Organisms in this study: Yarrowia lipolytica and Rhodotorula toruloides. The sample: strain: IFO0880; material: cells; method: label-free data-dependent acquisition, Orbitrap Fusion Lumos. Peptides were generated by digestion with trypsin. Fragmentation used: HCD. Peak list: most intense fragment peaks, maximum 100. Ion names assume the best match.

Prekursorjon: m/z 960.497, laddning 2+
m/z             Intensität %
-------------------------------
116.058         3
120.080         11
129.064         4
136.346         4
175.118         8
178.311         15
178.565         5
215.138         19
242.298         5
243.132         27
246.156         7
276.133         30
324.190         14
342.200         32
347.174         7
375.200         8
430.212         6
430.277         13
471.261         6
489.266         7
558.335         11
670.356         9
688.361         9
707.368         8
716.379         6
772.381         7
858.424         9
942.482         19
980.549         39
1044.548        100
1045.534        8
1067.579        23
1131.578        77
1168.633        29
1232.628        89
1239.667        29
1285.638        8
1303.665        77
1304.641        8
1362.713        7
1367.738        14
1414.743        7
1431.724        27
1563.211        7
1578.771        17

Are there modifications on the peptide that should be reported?
Yes. Modification(s): oxidation on M11.

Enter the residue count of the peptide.
17 residues in total.

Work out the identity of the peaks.
175.118 is y1, 246.156 is y2, 430.277 is y4, 558.335 is y5, 1044.548 is y9, 1131.578 is y10, 1232.628 is y11, 1303.665 is y12, 1431.724 is y13, 1578.771 is y14, 243.132 is b2, 342.200 is b3, 489.266 is b4, 688.361 is b6, 980.549 is y9-CH4SO, 1067.579 is y10-CH4SO, 1168.633 is y11-CH4SO, 1239.667 is y12-CH4SO, 1285.638 is y12-H2O, 707.368 is y13-H2O++, 324.190 is b3-H2O, 471.261 is b4-H2O, 670.356 is b6-H2O, 772.381 is b7-NH3, 858.424 is b8-H2O, 215.138 is a2, 276.133 is int(FQ), 375.200 is int(VFQ), 120.080 is imm. F

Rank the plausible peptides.
EIVFQATSPEM[Oxidation]IQALAR [very high]

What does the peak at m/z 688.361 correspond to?
m/z 688.361, ion b6, the first 6 residues (EIVFQA), charge 1+.